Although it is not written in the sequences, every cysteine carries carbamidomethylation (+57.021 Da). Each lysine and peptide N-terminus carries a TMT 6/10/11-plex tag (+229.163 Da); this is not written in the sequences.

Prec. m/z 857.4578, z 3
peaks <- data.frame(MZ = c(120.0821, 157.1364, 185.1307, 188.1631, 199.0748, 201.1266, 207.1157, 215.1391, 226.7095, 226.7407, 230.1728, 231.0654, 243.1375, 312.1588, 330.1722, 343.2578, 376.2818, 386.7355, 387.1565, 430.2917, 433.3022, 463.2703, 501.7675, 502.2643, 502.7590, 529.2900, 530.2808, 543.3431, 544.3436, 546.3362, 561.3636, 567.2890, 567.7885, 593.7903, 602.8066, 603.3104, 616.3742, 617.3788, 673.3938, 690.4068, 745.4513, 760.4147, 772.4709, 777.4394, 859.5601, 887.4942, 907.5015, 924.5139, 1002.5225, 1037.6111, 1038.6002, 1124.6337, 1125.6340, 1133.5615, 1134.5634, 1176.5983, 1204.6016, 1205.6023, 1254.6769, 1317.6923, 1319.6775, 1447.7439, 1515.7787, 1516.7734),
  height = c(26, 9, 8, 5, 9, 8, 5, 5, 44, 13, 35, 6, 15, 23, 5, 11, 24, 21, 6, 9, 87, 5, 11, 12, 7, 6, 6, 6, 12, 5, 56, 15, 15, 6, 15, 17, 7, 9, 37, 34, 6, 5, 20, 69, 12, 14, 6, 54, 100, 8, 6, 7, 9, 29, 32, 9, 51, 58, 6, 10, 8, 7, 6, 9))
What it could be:
  LSWGVDDMALESLFSEQGK - confident
Theoretical neutral mass: 2569.3140 Da; Matched intensity: 76%; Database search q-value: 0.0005; Measured neutral mass: 2569.352 Da; Termini: one end was not made by the enzyme
Assigned peaks:
376.2818,y1
433.3022,y2
561.3636,y3
690.4068,y4
777.4394,y5
924.5139,y6
1037.6111,y7
1124.6337,y8
343.2578,b1
430.2917,b2
616.3742,b3
673.3938,b4
772.4709,b5
887.4942,b6
1002.5225,b7
1133.5615,b8
1204.6016,b9
1317.6923,b10
544.3436,y3-NH3
760.4147,y5-NH3
1176.5983,a9
157.1364,int(AL-CO)
185.1307,int(AL)
201.1266,int(SL)
215.1391,int(LE-CO)
231.0654,int(DD)
243.1375,int(LE)
312.1588,int(LES-H2O)
330.1722,int(LES)
387.1565,int(GVDD)
120.0821,imm(F)
230.1728,cleaved tag
1038.6002,y7 13C
1125.6340,y8 13C
1134.5634,b8 13C
1205.6023,b9 13C

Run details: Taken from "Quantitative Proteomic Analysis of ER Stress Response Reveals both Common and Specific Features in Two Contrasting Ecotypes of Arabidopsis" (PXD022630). Source organism: Arabidopsis thaliana. Experimental condition: material: whole seedlings. Proteins were cut into peptides with trypsin. Fragment spectra were generated by HCD and measured on Q Exactive.